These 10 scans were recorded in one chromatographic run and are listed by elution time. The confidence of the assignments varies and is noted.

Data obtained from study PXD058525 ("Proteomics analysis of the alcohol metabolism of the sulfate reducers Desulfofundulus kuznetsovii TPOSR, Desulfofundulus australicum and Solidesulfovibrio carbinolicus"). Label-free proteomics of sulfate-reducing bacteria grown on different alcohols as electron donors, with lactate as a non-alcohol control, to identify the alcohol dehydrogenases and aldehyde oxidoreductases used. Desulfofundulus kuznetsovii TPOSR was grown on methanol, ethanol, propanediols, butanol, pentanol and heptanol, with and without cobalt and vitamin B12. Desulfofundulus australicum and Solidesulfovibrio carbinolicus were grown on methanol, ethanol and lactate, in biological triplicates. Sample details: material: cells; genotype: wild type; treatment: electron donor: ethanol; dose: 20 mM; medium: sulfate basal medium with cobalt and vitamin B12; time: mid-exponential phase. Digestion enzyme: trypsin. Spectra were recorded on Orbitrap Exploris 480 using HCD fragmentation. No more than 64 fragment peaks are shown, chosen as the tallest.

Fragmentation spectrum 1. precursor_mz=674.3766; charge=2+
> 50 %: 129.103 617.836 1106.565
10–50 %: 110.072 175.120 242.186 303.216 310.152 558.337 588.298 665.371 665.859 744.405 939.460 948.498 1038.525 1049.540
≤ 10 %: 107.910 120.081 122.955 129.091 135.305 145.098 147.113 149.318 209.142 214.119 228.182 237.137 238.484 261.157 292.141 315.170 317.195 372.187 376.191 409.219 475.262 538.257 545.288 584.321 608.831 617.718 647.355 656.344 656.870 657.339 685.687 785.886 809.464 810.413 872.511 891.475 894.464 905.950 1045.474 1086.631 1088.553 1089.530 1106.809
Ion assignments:
* 175.120 = y1 +R
* 558.337 = y6
* 744.405 = y8 +GE
* 891.475 = y9 +F
* 948.498 = y10 +G
* 1049.540 = y11 +T
* 1106.565 = y12 +G
* 617.836 = y13 2+ +K
* 242.186 = b2 +IK
* 1088.553 = y12-H2O
* 1089.530 = y12-NH3
* 608.831 = y13-H2O 2+
* 665.371 = prec-H2O 2+
* 665.859 = prec-NH3 2+
* 214.119 = internal AAA
* 120.081 = F immonium
Call: IKGTGFGEGAAALR
Certainty: near certain

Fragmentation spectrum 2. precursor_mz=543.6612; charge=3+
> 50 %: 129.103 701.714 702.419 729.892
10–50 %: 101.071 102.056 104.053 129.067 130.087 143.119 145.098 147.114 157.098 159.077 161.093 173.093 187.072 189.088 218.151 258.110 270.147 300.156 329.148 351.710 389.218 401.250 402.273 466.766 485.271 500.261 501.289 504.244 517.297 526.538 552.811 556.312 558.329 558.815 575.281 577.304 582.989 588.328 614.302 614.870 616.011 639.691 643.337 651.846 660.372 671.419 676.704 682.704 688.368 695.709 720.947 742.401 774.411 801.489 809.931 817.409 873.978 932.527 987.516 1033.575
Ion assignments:
* 147.114 = y1 +K
* 218.151 = y2 +A
* 660.372 = y7
* 558.329 = y11 2+
* 614.870 = y12 2+ +L
* 671.419 = y13 2+ +L
* 720.947 = y14 2+ +V
* 189.088 = b2 +TS
* 129.103 = y1-H2O
* 130.087 = y1-NH3
* 270.147 = b3-H2O
* 161.093 = a2
* 102.056 = E immonium
Call: TSVLLLDKVGAKGEAK
Certainty: very likely

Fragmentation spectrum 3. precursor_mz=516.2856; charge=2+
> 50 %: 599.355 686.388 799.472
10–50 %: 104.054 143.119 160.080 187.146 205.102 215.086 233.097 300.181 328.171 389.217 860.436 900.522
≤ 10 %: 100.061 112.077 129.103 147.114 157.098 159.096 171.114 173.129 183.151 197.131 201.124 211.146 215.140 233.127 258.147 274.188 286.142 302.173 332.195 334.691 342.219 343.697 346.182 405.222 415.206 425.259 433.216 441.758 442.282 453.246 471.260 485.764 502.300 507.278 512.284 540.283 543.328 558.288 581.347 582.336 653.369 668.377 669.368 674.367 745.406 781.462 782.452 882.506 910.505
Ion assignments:
* 147.114 = y1 +K
* 332.195 = y3 +GQ
* 389.217 = y4 +G
* 502.300 = y5 +I
* 599.355 = y6 +P
* 300.181 = y6 2+
* 686.388 = y7 +S
* 343.697 = y7 2+
* 799.472 = y8 +L
* 900.522 = y9 +T
* 233.097 = b2 +MT
* 346.182 = b3 +L
* 433.216 = b4 +S
* 129.103 = y1-H2O
* 258.147 = y2-NH3
* 668.377 = y7-H2O
* 334.691 = y7-H2O 2+
* 781.462 = y8-H2O
* 782.452 = y8-NH3
* 882.506 = y9-H2O
* 441.758 = y9-H2O 2+
* 215.086 = b2-H2O
* 328.171 = b3-H2O
* 415.206 = b4-H2O
* 205.102 = a2
* 405.222 = a4
* 507.278 = prec-H2O 2+
* 173.129 = internal LS-CO
* 183.151 = internal PI-CO
* 187.146 = internal TL-CO
* 197.131 = internal TL-H2O
* 201.124 = internal LS
* 211.146 = internal PI
* 215.140 = internal TL
* 302.173 = internal TLS
* 453.246 = internal PIGGQ
* 104.054 = M immonium
Call: MTLSPIGGQK
Certainty: near certain
Looks chimeric with: AVDAMTPIGR, 2+, precursor 515.77. Ions: b2 171.114, b3 286.142, y4 442.282, y5 543.328, y6 674.367, y7 745.406, y8 860.436

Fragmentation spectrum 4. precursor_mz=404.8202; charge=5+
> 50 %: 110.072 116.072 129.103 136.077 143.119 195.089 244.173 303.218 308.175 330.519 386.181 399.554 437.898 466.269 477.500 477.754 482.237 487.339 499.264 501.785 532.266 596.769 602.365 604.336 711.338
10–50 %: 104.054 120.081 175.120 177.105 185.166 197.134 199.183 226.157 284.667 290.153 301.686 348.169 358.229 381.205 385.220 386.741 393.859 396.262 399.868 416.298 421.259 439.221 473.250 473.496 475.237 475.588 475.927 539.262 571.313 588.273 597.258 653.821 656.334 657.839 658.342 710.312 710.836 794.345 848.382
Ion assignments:
* 175.120 = y1 +R
* 303.218 = y2 +K
* 416.298 = y3 +I
* 487.339 = y4 +A
* 244.173 = y4 2+
* 602.365 = y5 +D
* 301.686 = y5 2+
* 358.229 = y6 2+ +L
* 466.269 = y8 2+ +TD
* 501.785 = y9 2+ +A
* 399.554 = y11 3+ +GH
* 656.334 = y12 2+ +D
* 437.898 = y12 3+
* 475.588 = y13 3+ +L
* 385.220 = b3 +IDR
* 499.264 = b4 +N
* 482.237 = b4-NH3
* 290.153 = b5-NH3 2+
* 386.181 = internal DRN
* 110.072 = H immonium
Call: IDRNPLDGHATDLDAIKR
Certainty: near certain

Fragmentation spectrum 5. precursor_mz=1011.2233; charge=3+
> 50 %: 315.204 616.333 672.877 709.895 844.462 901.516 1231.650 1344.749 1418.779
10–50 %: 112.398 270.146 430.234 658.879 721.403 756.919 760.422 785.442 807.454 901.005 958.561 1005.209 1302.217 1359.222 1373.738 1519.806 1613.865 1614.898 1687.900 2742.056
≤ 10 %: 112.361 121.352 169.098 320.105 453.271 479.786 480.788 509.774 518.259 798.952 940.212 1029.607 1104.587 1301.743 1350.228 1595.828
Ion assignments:
* 315.204 = y3 +PAK
* 430.234 = y4 +D
* 901.516 = y8
* 1029.607 = y9 +K
* 1418.779 = y12 +PYE
* 709.895 = y12 2+
* 1519.806 = y13 +T
* 1687.900 = y15 +PA
* 844.462 = y15 2+
* 901.005 = y16 2+ +L
* 760.422 = b7
* 958.561 = b9 +VV
* 479.786 = b9 2+
* 1231.650 = b12 +TGD
* 616.333 = b12 2+
* 1344.749 = b13 +L
* 672.877 = b13 2+
* 721.403 = b14 2+ +P
* 756.919 = b15 2+ +A
* 1613.865 = b16 +T
* 807.454 = b16 2+
* 1359.222 = b25 2+
* 1350.228 = b25-H2O 2+
* 1005.209 = prec-H2O 3+
* 169.098 = internal PA
* 270.146 = internal PAT
Call: VNHVRGPVVTGDLPATPYEKPFVKDPAK
Certainty: very likely

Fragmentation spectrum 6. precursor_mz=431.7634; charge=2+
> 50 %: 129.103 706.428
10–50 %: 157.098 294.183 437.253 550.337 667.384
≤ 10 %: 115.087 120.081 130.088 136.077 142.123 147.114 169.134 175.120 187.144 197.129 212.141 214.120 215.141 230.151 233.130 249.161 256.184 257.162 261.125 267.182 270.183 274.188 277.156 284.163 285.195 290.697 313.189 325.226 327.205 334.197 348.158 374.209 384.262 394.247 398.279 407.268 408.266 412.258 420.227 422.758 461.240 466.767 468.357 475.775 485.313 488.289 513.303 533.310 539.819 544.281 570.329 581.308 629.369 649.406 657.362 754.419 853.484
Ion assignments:
* 175.120 = y1 +R
* 274.188 = y2 +V
* 437.253 = y3 +Y
* 550.337 = y4 +L
* 649.406 = y5 +V
* 706.428 = y6 +G
* 157.098 = b2 +GV
* 214.120 = b3 +G
* 313.189 = b4 +V
* 257.162 = y2-NH3
* 420.227 = y3-NH3
* 533.310 = y4-NH3
* 408.266 = b5-H2O
* 129.103 = a2
* 285.195 = a4
* 422.758 = prec-H2O 2+
* 249.161 = internal LY-CO
* 270.183 = internal GVL
* 277.156 = internal LY
* 136.077 = Y immonium
Call: GVGVLYVR
Certainty: near certain
Looks chimeric with: ITKPVSPYIFK, 3+, precursor 431.60. Ions: y1 147.114, b2 215.141, y2 294.183, y3 407.268, y4 570.329, y5 667.384, y6 754.419, y7 853.484

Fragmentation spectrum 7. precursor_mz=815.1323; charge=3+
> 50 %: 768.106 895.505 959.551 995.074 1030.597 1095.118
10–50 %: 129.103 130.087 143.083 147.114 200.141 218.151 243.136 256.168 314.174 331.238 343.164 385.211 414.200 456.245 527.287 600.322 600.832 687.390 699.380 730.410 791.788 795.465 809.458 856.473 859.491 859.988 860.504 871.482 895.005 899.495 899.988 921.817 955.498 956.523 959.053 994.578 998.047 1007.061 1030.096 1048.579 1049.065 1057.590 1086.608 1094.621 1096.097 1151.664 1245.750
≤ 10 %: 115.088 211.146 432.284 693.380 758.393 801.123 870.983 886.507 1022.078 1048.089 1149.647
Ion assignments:
* 147.114 = y1 +K
* 218.151 = y2 +A
* 331.238 = y3 +I
* 432.284 = y4 +T
* 859.491 = y16 2+
* 895.005 = y17 2+ +A
* 959.053 = y18 2+ +K
* 994.578 = y19 2+ +A
* 1030.096 = y20 2+ +A
* 1094.621 = y21 2+ +E
* 143.083 = b2 +AA
* 256.168 = b3 +I
* 385.211 = b4 +E
* 456.245 = b5 +A
* 527.287 = b6 +A
* 956.523 = b10
* 600.322 = b12 2+ +SR
* 870.983 = b17 2+
* 899.495 = b18 2+ +G
* 129.103 = y1-H2O
* 130.087 = y1-NH3
* 200.141 = y2-H2O
* 886.507 = y17-NH3 2+
* 998.047 = b20-NH3 2+
* 1048.089 = b21-H2O 2+
* 1048.579 = b21-NH3 2+
* 115.088 = a2
* 809.458 = prec-NH3 3+
* 314.174 = internal AIE
* 859.988 = y16 2+ iso1
* 871.482 = b17 2+ iso1
Call: AAIEAAKAETSRPSMIIGLTTIAK
Certainty: near certain

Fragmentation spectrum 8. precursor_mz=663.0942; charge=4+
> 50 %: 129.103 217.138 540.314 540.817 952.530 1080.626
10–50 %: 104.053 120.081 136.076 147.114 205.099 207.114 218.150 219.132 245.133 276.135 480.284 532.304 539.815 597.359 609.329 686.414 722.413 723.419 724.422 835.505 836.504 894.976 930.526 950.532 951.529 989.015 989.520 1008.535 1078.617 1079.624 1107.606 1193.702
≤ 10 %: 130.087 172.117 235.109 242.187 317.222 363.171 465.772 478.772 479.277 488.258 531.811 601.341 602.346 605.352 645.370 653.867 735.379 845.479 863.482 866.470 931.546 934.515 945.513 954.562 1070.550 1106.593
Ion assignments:
* 147.114 = y1 +K
* 686.414 = y6
* 930.526 = y8 +PF
* 465.772 = y8 2+
* 866.470 = y15 2+
* 894.976 = y16 2+ +G
* 945.513 = y17 2+ +T
* 989.015 = y18 2+ +S
* 1070.550 = y19 2+ +Y
* 205.099 = b2 +FG
* 276.135 = b3 +A
* 129.103 = y1-H2O
* 130.087 = y1-NH3
* 363.171 = internal GAYA
* 120.081 = F immonium
* 136.076 = Y immonium
* 989.520 = y18 2+ iso1
Call: FGAYAYSTGPGPHYHLPFPIETVK
Certainty: very likely
Looks chimeric with: MLKDLIEYVAK, 2+, precursor 661.88. Ions: y2 218.150, b2 245.133, y3 317.222, y4 480.284, b4 488.258, b5 601.341, y5 609.329, y6 722.413, y8 950.532, y9 1078.617

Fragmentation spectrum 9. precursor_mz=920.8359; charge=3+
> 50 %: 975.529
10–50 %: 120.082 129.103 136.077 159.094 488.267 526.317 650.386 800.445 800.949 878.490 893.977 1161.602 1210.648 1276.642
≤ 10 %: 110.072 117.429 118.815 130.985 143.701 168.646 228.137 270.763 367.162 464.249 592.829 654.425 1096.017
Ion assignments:
* 878.490 = y8
* 975.529 = y9 +P
* 488.267 = y9 2+
* 1161.602 = y10 +W
* 1276.642 = y11 +D
* 526.317 = b4
* 654.425 = b5 +K
* 800.445 = b13 2+
* 110.072 = H immonium
* 120.082 = F immonium
* 136.077 = Y immonium
* 159.094 = W immonium
* 800.949 = b13 2+ iso1
Call: KLFHKPVLYATWDWPGTVFDALR
Certainty: toss-up

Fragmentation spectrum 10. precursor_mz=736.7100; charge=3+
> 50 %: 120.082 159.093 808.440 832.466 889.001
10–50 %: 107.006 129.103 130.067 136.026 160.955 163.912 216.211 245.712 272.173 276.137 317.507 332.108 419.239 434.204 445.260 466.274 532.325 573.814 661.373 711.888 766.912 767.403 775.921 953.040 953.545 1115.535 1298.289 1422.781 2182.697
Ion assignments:
* 272.173 = y2 +PR
* 419.239 = y3 +F
* 532.325 = y4 +L
* 661.373 = y5 +E
* 808.440 = y6 +F
* 332.108 = b3 +SDE
* 1115.535 = b11
* 120.082 = F immonium
* 159.093 = W immonium
Call: SDEAGIAKDIDWVFELFPR
Certainty: very likely